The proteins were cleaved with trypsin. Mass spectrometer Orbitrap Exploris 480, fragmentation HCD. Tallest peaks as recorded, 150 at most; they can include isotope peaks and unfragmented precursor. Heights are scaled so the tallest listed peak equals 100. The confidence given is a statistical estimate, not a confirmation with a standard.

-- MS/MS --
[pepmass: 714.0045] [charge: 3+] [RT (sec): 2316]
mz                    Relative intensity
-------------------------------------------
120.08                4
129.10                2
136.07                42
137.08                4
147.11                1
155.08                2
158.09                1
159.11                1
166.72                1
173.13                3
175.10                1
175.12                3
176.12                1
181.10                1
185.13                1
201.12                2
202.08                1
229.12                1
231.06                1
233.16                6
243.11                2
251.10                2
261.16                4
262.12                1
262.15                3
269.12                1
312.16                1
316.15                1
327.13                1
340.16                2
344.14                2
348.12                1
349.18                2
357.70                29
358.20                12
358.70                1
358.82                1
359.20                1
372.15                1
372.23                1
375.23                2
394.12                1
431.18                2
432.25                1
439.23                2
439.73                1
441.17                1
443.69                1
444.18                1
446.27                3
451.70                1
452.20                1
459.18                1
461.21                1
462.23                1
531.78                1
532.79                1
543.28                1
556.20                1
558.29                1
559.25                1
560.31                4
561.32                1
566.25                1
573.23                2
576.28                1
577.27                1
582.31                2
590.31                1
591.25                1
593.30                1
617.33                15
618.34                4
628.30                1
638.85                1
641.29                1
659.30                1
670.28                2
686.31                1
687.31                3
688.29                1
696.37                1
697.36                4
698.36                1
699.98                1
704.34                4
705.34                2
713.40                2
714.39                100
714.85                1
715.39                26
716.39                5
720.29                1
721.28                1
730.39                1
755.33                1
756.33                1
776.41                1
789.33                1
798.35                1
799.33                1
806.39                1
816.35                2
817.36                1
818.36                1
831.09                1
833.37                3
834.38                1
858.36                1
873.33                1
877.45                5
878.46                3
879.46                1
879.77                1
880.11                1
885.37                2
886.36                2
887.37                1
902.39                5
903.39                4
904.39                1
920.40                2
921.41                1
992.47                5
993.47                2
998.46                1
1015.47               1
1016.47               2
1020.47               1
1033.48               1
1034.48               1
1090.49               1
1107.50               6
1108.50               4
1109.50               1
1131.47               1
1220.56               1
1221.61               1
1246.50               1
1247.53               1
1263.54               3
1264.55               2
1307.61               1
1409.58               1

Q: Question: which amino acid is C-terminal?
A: Arginine, i.e. R.

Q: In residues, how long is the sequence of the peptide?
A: 19 amino acid residues.

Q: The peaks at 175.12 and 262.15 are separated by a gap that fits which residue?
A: Observed difference: 87.03. Matching residue: serine (S). Residue mass: 87.03.

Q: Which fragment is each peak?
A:
175.12 y1 +R
262.15 y2 +S
375.23 y3 +I
446.27 y4 +A
560.31 y5 +N
617.33 y6 +G
357.70 y7++ +P
877.45 y8 +Y
439.23 y8++
992.47 y9 +D
1107.50 y10 +D
1307.61 y12 +SI
261.16 b2 +IF
462.23 b4 +NS
576.28 b5 +N
704.34 b6 +Q
833.37 b7 +E
920.40 b8 +S
1033.48 b9 +I
1263.54 b11 +DD
158.09 y1-NH3
543.28 y5-NH3
696.37 y7-H2O
697.36 y7-NH3
349.18 y7-NH3++
559.25 b5-NH3
686.31 b6-H2O
687.31 b6-NH3
816.35 b7-NH3
902.39 b8-H2O
903.39 b8-NH3
1015.47 b9-H2O
1246.50 b11-NH3
1409.58 b12-NH3
233.16 a2
155.08 int. PG
173.13 int. SI-CO
185.13 int. AI
201.12 int. SI
202.08 int. NS
229.12 int. ID
231.06 int. DD
243.11 int. NQ
262.12 int. FN
269.12 int. PGN
316.15 int. SID
340.16 int. PGNA
344.14 int. IDD
372.15 int. NQE
394.12 int. DDY
431.18 int. SIDD
444.18 int. NSNQ
459.18 int. SNQE
120.08 imm(F)
136.07 imm(Y)
137.08 imm(Y) iso1
176.12 y1 iso1
358.20 y7++ iso1
358.70 y7++ iso2
359.20 y7++ iso3
439.73 y8++ iso1
561.32 y5 iso1
618.34 y6 iso1
698.36 y7-NH3 iso1
705.34 b6 iso1
834.38 b7 iso1
878.46 y8 iso1
879.46 y8 iso2
904.39 b8-NH3 iso1
921.41 b8 iso1
993.47 y9 iso1
1016.47 b9-H2O iso1
1034.48 b9 iso1
1108.50 y10 iso1
1109.50 y10 iso2
1264.55 b11 iso1

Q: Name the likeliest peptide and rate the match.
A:
- IFNSNQESIDDYPGNAISR (99%)

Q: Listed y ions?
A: y1, y2, y3, y4, y5, y6, y7, y8, y9, y10 and y12.

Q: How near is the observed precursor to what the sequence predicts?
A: We calculate m/z 714.0029, so the error is +2.2 ppm.

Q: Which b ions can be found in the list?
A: b2, b4, b5, b6, b7, b8, b9 and b11.